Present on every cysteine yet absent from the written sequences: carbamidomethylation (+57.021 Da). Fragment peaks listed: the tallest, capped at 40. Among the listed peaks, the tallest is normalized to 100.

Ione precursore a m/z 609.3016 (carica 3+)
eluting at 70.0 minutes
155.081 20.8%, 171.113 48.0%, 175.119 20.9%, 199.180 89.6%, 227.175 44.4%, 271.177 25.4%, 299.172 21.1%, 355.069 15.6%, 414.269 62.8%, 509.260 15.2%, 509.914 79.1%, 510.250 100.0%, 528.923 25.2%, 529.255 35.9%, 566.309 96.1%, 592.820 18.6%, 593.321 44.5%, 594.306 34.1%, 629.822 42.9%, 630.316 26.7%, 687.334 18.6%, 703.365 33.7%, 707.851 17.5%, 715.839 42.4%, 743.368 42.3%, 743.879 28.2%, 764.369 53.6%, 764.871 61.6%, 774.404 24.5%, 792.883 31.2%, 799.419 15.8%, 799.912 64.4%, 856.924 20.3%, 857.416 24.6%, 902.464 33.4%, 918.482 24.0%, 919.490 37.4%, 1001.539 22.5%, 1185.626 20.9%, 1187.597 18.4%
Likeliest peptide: LGAGPGDAGEVQAHPFFR
Probability: 0.99
Molecular formula: C82H120N24O24 | Mass error: -4.2 ppm | Explained intensity: 46% | Bonds covered: 13 of 17 | Observed mass: 1824.883 Da
Interpreted peaks:
155.081 20.8% <?>, 171.113 48.0% <b2>, 175.119 20.9% <y1>, 199.180 89.6% <?>, 227.175 44.4% <?>, 271.177 25.4% <a4>, 299.172 21.1% <b4>, 355.069 15.6% <?>, 414.269 62.8% <?>, 509.260 15.2% <?>, 509.914 79.1% <?>, 510.250 100.0% <?>, 528.923 25.2% <y15³⁺>, 529.255 35.9% <int. HPFF>, 566.309 96.1% <y4>, 592.820 18.6% <?>, 593.321 44.5% <?>, 594.306 34.1% <y10²⁺>, 629.822 42.9% <y11²⁺>, 630.316 26.7% <?>, 687.334 18.6% <y12²⁺>, 703.365 33.7% <y5>, 707.851 17.5% <?>, 715.839 42.4% <y13²⁺>, 743.368 42.3% <?>, 743.879 28.2% <?>, 764.369 53.6% <y14²⁺>, 764.871 61.6% <y14²⁺ M+1>, 774.404 24.5% <y6>, 792.883 31.2% <y15²⁺>, 799.419 15.8% <?>, 799.912 64.4% <?>, 856.924 20.3% <?>, 857.416 24.6% <?>, 902.464 33.4% <y7>, 918.482 24.0% <?>, 919.490 37.4% <?>, 1001.539 22.5% <y8>, 1185.626 20.9% <?>, 1187.597 18.4% <y10>

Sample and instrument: Organism(s): Cricetulus griseus. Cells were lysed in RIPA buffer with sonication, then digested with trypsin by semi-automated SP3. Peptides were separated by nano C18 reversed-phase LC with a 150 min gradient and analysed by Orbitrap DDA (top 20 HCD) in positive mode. Conditions of this sample: strain: CHO-K1 (monoclonal antibody producing); material: cells; medium: SFM-II; treatment: 37 °C (no shift). Digestion: trypsin. How were the spectra acquired? On Orbitrap Eclipse, using HCD.